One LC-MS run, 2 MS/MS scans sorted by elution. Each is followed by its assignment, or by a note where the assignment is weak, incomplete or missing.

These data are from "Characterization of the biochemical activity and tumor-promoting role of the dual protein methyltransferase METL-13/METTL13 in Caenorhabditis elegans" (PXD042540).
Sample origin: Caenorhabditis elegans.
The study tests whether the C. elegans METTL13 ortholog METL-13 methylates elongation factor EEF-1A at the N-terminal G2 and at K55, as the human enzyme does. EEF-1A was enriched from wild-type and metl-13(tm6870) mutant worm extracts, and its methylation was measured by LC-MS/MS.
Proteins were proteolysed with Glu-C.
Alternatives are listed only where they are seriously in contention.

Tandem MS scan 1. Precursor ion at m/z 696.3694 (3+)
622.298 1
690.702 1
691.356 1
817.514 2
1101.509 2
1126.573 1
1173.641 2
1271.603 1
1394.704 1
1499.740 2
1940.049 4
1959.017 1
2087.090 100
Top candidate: M(ox)GKGSFKYAWVLDKLKAE - low
Fragment matches:
mz,ion
1271.60,b11
1499.74,b13
1940.05,b17
690.70,precursor-NH3(3+)
2087.09,precursor

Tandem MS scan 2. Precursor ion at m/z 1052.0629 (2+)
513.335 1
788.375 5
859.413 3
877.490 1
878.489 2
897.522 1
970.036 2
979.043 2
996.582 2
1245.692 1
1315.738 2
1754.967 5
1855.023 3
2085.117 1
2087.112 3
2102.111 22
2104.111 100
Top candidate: TGIIKPGMVVTFAPQNVTTE - fairly high
Fragment matches:
mz,ion
788.38,y7
859.41,y8
513.34,b5
897.52,b9
996.58,b10
1315.74,b13
877.49,b17(2+)
1855.02,b18
970.04,b19-NH3(2+)